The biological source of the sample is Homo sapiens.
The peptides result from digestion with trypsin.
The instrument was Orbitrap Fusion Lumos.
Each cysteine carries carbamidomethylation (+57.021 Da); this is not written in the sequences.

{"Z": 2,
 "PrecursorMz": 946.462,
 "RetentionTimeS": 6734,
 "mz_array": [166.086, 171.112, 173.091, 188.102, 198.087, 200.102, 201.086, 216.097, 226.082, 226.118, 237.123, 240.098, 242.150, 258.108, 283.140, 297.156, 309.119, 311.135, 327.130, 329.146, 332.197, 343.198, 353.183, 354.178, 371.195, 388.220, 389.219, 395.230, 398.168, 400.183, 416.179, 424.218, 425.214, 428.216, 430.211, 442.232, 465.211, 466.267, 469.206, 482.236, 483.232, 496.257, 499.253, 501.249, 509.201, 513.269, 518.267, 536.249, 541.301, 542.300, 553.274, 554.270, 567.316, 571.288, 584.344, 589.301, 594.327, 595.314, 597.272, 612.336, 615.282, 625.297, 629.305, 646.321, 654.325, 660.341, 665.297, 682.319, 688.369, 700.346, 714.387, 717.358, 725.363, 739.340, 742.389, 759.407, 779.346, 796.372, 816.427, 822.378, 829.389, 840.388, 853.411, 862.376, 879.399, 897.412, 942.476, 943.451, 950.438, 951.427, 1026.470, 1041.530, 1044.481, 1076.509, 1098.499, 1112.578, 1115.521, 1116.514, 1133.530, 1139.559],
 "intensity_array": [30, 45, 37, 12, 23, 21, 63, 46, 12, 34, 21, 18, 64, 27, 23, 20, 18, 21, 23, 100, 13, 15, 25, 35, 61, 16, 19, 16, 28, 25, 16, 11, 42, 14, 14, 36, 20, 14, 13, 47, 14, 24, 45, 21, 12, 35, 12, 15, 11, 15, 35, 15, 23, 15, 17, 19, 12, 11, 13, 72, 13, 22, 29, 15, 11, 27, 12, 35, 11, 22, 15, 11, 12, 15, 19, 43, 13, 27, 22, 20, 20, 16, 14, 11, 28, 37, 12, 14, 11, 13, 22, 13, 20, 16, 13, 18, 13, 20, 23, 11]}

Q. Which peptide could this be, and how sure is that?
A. AVAEQLFGPQAQAENTAF
P(correct): 99%

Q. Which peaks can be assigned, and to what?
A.
- y1, 166.086
- y2, 237.123
- y10, 1076.509
- y11, 1133.530
- b2, 171.112
- b3, 242.150
- b4, 371.195
- b5, 499.253
- b6, 612.336
- b7, 759.407
- b8, 816.427
- b10, 1041.530
- b11, 1112.578
- y11-H2O, 1115.521
- y11-NH3, 1116.514
- b4-H2O, 353.183
- b6-H2O, 594.327
- b6-NH3, 595.314
- b7-NH3, 742.389
- a4, 343.198
- a6, 584.344
- internal GPQ, 283.140
- internal PQA, 297.156
- internal AEQ-H2O, 311.135
- internal AEQ, 329.146
- internal GPQA, 354.178
- internal QLF, 389.219
- internal AQAE, 400.183
- internal AENT, 416.179
- internal PQAQ, 425.214
- internal VAEQ, 428.216
- internal FGPQ, 430.211
- internal AEQL, 442.232
- internal PQAQAE, 625.297

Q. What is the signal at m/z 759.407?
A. That peak, m/z 759.407, is b7: the first 7 residues (AVAEQLF), charge 1+.

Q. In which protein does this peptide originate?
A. Retinaldehyde-binding protein 1 (RLBP1, P12271), residues 300 to 317.

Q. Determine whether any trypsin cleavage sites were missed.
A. None.

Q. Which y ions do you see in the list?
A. y1, y2, y10 and y11.